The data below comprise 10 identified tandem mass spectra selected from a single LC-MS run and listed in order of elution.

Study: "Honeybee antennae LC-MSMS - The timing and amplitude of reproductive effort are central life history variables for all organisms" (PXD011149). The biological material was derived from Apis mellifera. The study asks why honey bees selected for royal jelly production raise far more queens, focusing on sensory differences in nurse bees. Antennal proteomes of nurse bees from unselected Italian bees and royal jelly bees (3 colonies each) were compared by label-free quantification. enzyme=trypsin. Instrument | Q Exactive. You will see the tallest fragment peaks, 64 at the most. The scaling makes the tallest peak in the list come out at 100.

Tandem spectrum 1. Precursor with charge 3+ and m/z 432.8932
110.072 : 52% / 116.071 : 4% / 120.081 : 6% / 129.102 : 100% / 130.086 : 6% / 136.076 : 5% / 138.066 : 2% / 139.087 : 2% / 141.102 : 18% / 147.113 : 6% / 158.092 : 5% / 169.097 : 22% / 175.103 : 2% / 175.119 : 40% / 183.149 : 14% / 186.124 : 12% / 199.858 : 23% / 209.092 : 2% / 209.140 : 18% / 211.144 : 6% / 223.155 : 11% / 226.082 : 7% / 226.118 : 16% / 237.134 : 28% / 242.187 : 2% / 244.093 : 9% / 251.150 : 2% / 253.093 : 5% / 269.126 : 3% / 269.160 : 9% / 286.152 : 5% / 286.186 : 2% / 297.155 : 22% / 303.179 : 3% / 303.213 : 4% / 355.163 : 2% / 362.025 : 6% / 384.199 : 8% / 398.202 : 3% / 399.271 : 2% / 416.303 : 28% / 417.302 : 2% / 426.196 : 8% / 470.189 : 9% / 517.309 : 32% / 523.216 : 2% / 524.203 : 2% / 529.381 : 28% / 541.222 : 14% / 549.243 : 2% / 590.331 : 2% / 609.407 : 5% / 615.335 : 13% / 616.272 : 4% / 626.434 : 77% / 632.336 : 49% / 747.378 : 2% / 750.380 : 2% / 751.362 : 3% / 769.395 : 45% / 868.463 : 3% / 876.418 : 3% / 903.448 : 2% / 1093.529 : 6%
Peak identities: 175.119 = y1+, 303.179 = y2+, 517.309 = y4+, 632.336 = y5+, 769.395 = y6+, 868.463 = y7+, 186.124 = b2+, 158.092 = y1-NH3+, 286.152 = y2-NH3+, 1093.529 = y9-H2O+, 169.097 = b2-NH3+, 297.155 = b3-H2O+, 110.072 = imm(H)
Candidate: GKENVHDTIQR
Probability correct: 0.99
Formula: C53H89N19O19
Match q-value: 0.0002
Measured neutral mass: 1295.658 Da

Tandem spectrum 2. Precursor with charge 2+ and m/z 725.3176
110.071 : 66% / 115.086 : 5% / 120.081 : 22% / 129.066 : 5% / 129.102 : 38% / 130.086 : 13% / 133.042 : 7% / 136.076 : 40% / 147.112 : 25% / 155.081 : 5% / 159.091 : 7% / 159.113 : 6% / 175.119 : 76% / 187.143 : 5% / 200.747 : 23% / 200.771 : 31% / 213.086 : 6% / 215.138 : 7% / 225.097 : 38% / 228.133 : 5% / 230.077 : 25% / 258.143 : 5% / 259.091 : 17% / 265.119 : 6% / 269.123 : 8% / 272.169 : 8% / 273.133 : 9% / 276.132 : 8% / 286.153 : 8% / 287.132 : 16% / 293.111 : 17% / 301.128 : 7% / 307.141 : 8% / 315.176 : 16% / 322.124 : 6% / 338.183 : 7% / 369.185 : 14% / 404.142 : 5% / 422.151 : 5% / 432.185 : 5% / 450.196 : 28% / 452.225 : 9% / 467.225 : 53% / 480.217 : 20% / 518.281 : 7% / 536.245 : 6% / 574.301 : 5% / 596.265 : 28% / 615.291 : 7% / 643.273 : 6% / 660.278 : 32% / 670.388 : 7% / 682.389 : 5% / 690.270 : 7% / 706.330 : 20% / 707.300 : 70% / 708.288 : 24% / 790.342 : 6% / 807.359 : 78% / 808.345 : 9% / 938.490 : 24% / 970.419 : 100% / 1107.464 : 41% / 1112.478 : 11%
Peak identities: 175.119 = y1+, 660.278 = y6+, 807.359 = y7+, 970.419 = y8+, 1107.464 = y9+, 230.077 = b2+, 480.217 = b4+, 643.273 = b5+, 790.342 = b6+, 369.185 = y3-NH3+, 452.225 = a4+, 228.133 = int NI, 273.133 = int HY-CO, 301.128 = int HY, 110.071 = imm(H), 120.081 = imm(F), 133.042 = imm(C(cam)), 136.076 = imm(Y)
Candidate: DNIHYFGGC[+57.0215]PNR
Probability correct: 0.99
Formula: C62H88N20O19S
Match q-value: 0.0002
Measured neutral mass: 1448.621 Da

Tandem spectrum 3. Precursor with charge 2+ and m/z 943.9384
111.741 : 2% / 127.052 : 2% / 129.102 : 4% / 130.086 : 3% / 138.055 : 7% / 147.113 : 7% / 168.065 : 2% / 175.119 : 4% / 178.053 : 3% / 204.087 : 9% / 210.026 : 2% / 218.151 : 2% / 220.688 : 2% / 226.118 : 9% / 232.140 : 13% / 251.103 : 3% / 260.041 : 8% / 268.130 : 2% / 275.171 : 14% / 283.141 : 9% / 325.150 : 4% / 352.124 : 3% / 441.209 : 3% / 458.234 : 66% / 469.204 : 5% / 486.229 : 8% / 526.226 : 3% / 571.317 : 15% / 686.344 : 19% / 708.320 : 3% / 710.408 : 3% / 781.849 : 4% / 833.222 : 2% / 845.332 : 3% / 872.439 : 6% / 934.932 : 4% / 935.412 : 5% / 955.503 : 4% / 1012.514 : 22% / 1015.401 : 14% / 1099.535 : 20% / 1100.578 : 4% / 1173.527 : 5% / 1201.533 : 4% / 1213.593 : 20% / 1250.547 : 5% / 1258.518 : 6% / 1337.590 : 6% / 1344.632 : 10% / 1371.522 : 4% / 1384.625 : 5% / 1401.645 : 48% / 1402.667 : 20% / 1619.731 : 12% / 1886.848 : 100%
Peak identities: 175.119 = y1+, 232.140 = y2+, 458.234 = y4+, 571.317 = y5+, 955.503 = y10+, 1012.514 = y11+, 1099.535 = y12+, 1213.593 = y13+, 1344.632 = y14+, 1401.645 = y15+, 486.229 = b6+, 441.209 = y4-NH3+, 1384.625 = y15-NH3+, 469.204 = b6-NH3+, 526.226 = b7-NH3+, 934.932 = p-H2O++, 935.412 = p-NH3++
Candidate: GAGSNVGMNSGGGGNVLPEGR
Probability correct: 0.99
Formula: C74H123N27O29S
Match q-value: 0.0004
Measured neutral mass: 1885.862 Da

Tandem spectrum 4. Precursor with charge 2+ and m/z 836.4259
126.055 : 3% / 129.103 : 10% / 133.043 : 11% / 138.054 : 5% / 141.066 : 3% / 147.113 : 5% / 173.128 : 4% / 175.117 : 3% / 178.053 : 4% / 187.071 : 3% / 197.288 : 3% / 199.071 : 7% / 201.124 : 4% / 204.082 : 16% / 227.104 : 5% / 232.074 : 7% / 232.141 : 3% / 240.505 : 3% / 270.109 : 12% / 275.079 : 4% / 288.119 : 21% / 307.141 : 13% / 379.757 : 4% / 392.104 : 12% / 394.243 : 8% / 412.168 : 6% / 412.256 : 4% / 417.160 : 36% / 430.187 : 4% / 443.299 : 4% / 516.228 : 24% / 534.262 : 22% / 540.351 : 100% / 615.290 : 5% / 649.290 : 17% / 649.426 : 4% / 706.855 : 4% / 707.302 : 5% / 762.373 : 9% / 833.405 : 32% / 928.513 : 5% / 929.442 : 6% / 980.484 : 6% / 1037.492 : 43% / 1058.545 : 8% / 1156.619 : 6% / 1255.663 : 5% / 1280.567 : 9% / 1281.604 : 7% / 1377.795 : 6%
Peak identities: 147.113 = y1+, 443.299 = y4+, 540.351 = y5+, 928.513 = y9+, 1156.619 = y11+, 288.119 = b3+, 417.160 = b4+, 516.228 = b5+, 615.290 = b6+, 129.103 = y1-H2O+, 199.071 = b2-H2O+, 270.109 = b3-H2O+, 394.243 = int PPAK
Candidate: [+42.0106]-SSAEVVESSVDPPAKK
Probability correct: 0.99
Formula: C71H118N18O28
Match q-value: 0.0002
Measured neutral mass: 1670.837 Da
Probably mixed in: C[+57.0215]AC[+57.0215]NEGFALDSNTGR (2+, m/z 836.35): 175.117 = y1+, 232.074 = b2+, 232.141 = y2+, 392.104 = b3+, 534.262 = y5+, 649.290 = y6+, 762.373 = y7+, 980.484 = y9+

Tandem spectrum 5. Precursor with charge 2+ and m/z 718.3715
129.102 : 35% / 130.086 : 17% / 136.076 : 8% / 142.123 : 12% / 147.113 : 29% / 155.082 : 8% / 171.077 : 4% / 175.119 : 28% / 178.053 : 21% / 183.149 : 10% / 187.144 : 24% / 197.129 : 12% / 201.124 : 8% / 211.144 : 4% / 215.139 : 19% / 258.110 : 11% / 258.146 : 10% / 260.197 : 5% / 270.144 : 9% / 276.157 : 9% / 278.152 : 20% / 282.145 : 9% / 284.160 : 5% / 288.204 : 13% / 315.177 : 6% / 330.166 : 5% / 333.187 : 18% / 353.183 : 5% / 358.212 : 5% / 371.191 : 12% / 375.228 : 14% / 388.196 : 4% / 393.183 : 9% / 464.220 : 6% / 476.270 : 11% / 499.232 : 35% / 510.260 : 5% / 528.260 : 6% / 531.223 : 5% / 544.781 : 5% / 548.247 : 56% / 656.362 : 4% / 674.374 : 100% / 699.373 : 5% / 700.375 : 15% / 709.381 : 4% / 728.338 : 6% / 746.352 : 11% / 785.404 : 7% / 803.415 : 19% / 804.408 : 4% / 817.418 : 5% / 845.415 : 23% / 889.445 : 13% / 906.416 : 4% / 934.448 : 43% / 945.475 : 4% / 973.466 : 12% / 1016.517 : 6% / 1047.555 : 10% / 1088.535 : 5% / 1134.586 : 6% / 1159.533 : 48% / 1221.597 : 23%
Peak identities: 147.113 = y1+, 276.157 = y2+, 375.228 = y3+, 476.270 = y4+, 674.374 = y6+, 803.415 = y7+, 934.448 = y8+, 1047.555 = y9+, 1134.586 = y10+, 1221.597 = y11+, 215.139 = b2+, 129.102 = y1-H2O+, 130.086 = y1-NH3+, 258.146 = y2-H2O+, 656.362 = y6-H2O+, 785.404 = y7-H2O+, 197.129 = b2-H2O+, 284.160 = b3-H2O+, 371.191 = b4-H2O+, 187.144 = a2+, 201.124 = int SL, 330.166 = int TVE
Candidate: ITSSLMEPTTVEK
Probability correct: 0.99
Formula: C61H106N14O23S
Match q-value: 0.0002
Measured neutral mass: 1434.728 Da

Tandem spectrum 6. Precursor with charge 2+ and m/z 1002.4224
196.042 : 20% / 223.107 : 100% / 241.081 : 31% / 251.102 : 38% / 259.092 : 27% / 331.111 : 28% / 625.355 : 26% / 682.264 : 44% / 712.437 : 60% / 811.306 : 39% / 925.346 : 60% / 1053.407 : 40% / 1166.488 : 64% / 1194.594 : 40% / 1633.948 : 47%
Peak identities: 682.264 = y5+, 811.306 = y6+, 925.346 = y7+, 1053.407 = y8+, 1166.488 = y9+, 251.102 = b2+, 223.107 = a2+, 241.081 = int EE-H2O, 259.092 = int EE
Candidate: SYEEESIIQNEC[+57.0215]NTC[+57.0215]K
Probability correct: 0.90
Formula: C80H126N22O34S2
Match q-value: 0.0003
Measured neutral mass: 2002.830 Da

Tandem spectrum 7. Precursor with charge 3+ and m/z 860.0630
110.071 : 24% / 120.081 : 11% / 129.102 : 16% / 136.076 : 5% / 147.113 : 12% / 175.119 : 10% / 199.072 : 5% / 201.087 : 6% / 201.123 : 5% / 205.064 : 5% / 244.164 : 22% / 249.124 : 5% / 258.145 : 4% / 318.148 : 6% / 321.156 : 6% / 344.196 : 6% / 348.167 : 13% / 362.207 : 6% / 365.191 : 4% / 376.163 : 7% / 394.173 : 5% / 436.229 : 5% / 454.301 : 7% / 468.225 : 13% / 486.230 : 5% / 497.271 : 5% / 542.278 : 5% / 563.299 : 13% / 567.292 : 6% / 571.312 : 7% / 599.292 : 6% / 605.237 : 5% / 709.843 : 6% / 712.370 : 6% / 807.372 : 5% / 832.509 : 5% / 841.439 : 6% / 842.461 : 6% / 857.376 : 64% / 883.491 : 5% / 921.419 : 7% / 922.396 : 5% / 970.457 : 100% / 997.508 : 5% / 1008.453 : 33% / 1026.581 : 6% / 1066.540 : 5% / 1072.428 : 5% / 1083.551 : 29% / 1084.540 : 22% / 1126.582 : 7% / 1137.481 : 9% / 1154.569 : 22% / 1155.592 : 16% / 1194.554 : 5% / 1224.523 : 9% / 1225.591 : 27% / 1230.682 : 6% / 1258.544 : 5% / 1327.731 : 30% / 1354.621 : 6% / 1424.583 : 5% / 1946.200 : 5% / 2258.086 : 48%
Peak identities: 147.113 = y1+, 563.299 = y5+, 807.372 = y7+, 921.419 = y8+, 1008.453 = y9+, 1137.481 = y10+, 1224.523 = y11+, 1424.583 = y13+, 365.191 = b3+, 857.376 = b7+, 970.457 = b8+, 1083.551 = b9+, 542.278 = b9++, 1154.569 = b10+, 129.102 = y1-H2O+, 258.145 = y2-H2O+, 348.167 = b3-NH3+, 1066.540 = b9-NH3+, 1126.582 = a10+, 201.087 = int AE, 201.123 = int SL, 136.076 = imm(Y)
Candidate: [-17.0265]-QRPEYAELLAAESESNEDSSLEK
Probability correct: 0.99
Formula: C108H168N28O45
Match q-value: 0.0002
Measured neutral mass: 2577.167 Da

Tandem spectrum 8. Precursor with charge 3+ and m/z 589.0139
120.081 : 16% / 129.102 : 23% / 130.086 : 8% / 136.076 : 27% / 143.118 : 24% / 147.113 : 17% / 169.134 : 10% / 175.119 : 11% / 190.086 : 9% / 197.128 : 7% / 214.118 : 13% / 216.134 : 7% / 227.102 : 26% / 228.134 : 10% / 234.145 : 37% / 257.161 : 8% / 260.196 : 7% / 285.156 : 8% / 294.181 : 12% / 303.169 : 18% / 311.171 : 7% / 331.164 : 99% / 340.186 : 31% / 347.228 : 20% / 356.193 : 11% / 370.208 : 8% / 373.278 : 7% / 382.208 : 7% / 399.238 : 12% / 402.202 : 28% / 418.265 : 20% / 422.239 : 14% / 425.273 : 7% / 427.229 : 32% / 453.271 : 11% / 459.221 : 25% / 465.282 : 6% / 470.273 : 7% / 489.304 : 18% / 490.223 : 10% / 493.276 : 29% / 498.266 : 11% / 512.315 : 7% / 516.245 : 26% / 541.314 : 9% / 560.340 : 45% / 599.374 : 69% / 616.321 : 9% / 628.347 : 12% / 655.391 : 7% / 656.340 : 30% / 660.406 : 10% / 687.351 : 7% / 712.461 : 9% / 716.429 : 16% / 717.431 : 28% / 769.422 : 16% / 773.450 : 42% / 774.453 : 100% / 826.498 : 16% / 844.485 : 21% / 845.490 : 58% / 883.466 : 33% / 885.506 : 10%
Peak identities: 147.113 = y1+, 260.196 = y2+, 373.278 = y3+, 599.374 = y5+, 712.461 = y6+, 826.498 = y7+, 129.102 = y1-H2O+, 130.086 = y1-NH3+, 845.490 = y15-H2O++, 143.118 = a2+, 136.076 = imm(Y)
Candidate: GLPPVQAYLNIPEIIK
Probability correct: 0.90
Formula: C84H137N19O22
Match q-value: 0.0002
Measured neutral mass: 1764.020 Da

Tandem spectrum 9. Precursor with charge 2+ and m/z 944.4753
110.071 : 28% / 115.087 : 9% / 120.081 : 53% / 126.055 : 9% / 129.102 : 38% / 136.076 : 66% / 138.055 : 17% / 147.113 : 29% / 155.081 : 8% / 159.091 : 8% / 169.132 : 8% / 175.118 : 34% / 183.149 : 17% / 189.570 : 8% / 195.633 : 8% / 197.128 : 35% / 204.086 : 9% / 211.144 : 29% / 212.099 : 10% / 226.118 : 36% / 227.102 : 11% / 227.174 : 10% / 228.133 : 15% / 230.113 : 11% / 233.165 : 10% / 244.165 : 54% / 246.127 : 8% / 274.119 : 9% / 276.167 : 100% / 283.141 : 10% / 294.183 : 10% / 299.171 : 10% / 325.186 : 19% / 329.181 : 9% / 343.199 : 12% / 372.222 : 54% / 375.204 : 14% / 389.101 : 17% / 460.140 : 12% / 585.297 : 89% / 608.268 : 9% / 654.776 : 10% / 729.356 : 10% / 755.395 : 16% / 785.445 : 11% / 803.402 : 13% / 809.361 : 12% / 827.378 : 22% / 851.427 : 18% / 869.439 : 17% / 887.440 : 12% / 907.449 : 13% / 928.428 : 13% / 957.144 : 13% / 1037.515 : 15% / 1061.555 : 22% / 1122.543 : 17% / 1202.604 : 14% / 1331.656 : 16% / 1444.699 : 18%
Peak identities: 147.113 = y1+, 244.165 = y2+, 851.427 = y7+, 1061.555 = y9+, 375.204 = b3+, 827.378 = b6+, 1037.515 = b8+, 129.102 = y1-H2O+, 809.361 = b6-H2O+, 233.165 = a2+, 608.268 = int PEAYF, 110.071 = imm(H), 120.081 = imm(F), 136.076 = imm(Y), 159.091 = imm(W)
Candidate: FINWHEPIPEAYFPK
Probability correct: 0.90
Formula: C94H126N20O22
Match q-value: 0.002
Measured neutral mass: 1886.936 Da

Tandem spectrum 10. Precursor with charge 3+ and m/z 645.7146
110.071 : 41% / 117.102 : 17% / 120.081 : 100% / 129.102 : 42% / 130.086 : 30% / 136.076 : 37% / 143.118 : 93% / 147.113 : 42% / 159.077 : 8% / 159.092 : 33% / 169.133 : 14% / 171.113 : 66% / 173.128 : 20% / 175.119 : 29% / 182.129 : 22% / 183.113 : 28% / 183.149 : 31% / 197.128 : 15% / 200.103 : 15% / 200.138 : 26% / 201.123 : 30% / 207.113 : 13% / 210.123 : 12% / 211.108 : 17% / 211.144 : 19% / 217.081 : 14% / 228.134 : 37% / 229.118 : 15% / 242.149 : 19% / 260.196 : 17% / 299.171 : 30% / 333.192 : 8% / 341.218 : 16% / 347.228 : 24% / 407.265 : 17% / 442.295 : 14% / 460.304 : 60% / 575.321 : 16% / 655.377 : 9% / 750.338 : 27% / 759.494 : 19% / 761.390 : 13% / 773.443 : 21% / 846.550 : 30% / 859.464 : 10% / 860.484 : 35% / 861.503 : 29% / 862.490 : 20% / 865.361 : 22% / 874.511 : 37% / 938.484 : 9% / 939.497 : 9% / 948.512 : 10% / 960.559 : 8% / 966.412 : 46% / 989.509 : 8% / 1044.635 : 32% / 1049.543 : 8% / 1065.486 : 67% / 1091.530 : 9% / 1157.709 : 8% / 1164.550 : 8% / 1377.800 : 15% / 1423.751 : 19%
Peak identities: 147.113 = y1+, 347.228 = y3+, 759.494 = y7+, 874.511 = y8+, 1044.635 = y10+, 1157.709 = y11+, 171.113 = b2+, 299.171 = b3+, 948.512 = b10+, 129.102 = y1-H2O+, 130.086 = y1-NH3+, 1377.800 = y13-H2O+, 761.390 = b8-NH3+, 143.118 = a2+, 242.149 = int VAA, 110.071 = imm(H)
Candidate: VAQVAAHTLGIDLSLVTVK
Probability correct: 0.99
Formula: C87H151N23O26
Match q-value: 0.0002
Measured neutral mass: 1934.122 Da